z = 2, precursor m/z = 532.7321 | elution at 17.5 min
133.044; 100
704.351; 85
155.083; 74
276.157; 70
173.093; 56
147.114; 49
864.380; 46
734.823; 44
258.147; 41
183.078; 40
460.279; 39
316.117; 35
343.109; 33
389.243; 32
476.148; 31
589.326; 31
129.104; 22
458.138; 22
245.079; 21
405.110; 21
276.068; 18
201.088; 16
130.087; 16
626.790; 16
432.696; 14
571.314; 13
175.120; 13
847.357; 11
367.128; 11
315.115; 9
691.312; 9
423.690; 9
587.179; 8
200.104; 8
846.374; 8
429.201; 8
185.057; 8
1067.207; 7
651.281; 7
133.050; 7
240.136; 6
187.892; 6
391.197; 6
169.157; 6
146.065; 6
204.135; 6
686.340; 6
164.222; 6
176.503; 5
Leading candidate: EAC[Carbamidomethyl]DEAIEK
Confidence: 99%
Mods: carbamidomethylation on C3 | Formula: C42H69N11O19S | Calculated monoisotopic mass: 1063.4492 Da | Mass error: +0.4 ppm | Observed mass: 1063.450 Da | Residues the ladder does not order: E1-A2
Marked peaks:
m/z 133.044: imm(C(cam))
m/z 704.351: y6
m/z 276.157: y2
m/z 173.093: a2
m/z 147.114: y1
m/z 864.380: y7
m/z 258.147: y2-H2O
m/z 183.078: b2-H2O
m/z 460.279: y4
m/z 316.117: internal DEA
m/z 343.109: b3-H2O
m/z 389.243: y3
m/z 476.148: b4
m/z 589.326: y5
m/z 129.104: y1-H2O
m/z 458.138: b4-H2O
m/z 245.079: internal DE
m/z 405.110: internal C[Carbamidomethyl]DE
m/z 276.068: internal C[Carbamidomethyl]D
m/z 201.088: b2
m/z 130.087: y1-NH3
m/z 432.696: y7^2
m/z 571.314: y5-H2O
m/z 847.357: y7-NH3
m/z 423.690: y7-H2O^2
m/z 587.179: b5-H2O
m/z 846.374: y7-H2O
m/z 429.201: internal DEAI
m/z 686.340: y6-H2O

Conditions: Species sampled: Trichoplusia ni. Sample details: strain: High Five cells; material: purified recombinant human UBR4/KCMF1/CALM1 complex with copurified insect proteins; extract: HisTrap affinity and size-exclusion purification. For digestion, trypsin was used. Instrument = Orbitrap Exploris 480; fragmentation = HCD.